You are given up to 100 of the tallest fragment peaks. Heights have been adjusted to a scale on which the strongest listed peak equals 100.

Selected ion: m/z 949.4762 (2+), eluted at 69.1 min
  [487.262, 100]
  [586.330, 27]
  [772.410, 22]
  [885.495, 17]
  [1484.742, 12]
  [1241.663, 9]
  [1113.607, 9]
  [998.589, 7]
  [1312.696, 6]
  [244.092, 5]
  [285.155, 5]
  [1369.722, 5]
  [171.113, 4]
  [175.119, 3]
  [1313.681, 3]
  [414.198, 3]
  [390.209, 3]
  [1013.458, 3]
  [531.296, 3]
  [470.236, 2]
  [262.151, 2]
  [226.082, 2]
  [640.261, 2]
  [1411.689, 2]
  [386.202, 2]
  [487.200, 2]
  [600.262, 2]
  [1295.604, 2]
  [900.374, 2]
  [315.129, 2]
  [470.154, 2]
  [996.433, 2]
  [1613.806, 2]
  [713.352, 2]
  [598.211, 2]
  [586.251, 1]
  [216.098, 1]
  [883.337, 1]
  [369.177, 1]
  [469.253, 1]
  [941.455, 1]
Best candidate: VANEN(deam)GAQDILWVPGASR
Assignment confidence: high, 99%
Mods: deamidation on N5 | Chemical formula: C82H128N24O28 | Theoretical neutral mass: 1896.9330 Da | Precursor error: +2.6 ppm | Intensity explained: 93% | Organism: Paracoccus denitrificans | Order not fixed by the main ion series: V1-A2, G15-A16
Labelled peaks:
m/z 171.11: b2
m/z 175.12: y1
m/z 216.10: int(GAS)
m/z 226.08: int(NE-18)
m/z 244.09: int(NE)
m/z 262.15: y2
m/z 285.16: b3
m/z 315.13: int(ANE)
m/z 386.20: a4
m/z 390.21: y4
m/z 414.20: b4
m/z 469.25: y5-18
m/z 470.24: y5-17
m/z 487.26: y5
m/z 586.25: b6
m/z 586.33: y6
m/z 640.26: b7-17
m/z 772.41: y7
m/z 883.34: b9-17
m/z 885.50: y8
m/z 900.37: b9
m/z 996.43: b10-17
m/z 998.59: y9
m/z 1013.46: b10
m/z 1113.61: y10
m/z 1241.66: y11
m/z 1312.70: y12
m/z 1369.72: y13
m/z 1411.69: b13
m/z 1484.74: y14
m/z 1613.81: y15

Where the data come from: The sample was sourced from Paracoccus denitrificans SD1. Enzymatic digestion was performed using trypsin. How were the spectra acquired? On Orbitrap Exploris 480, using HCD.